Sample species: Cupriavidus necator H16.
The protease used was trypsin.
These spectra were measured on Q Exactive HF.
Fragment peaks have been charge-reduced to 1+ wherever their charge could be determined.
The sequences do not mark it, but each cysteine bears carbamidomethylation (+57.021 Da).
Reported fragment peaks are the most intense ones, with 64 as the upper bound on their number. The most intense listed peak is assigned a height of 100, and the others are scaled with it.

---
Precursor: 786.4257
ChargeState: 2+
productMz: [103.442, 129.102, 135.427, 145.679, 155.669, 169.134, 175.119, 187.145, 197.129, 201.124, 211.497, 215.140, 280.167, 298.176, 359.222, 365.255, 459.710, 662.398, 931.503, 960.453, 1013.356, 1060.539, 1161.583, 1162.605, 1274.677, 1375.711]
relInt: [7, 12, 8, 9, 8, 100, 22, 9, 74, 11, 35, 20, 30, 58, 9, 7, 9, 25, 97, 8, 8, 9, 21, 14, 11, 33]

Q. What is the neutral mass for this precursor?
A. 1570.837 Da, found by subtracting 1.00728 from the m/z and multiplying the difference by 2.

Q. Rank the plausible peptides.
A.
1. PVTLTEPGDIGAFVR | 0.99

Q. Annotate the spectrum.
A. 169.13: a2+ | 175.12: y1+ | 187.15: internal TL-CO | 197.13: b2+ | 201.12: internal VT | 215.14: internal TL | 280.17: b3-H2O+ | 298.18: b3+ | 662.40: y6+ | 931.50: y9+ | 1060.54: y10+ | 1161.58: y11+ | 1274.68: y12+ | 1375.71: y13+

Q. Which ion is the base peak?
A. Peak at m/z 169.134, assigned a2+: the first 2 residues (PV), charge 1+, minus CO.

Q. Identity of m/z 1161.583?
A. The peak at m/z 1161.583 belongs to y11+, i.e. the last 11 residues (TEPGDIGAFVR), charge 1+.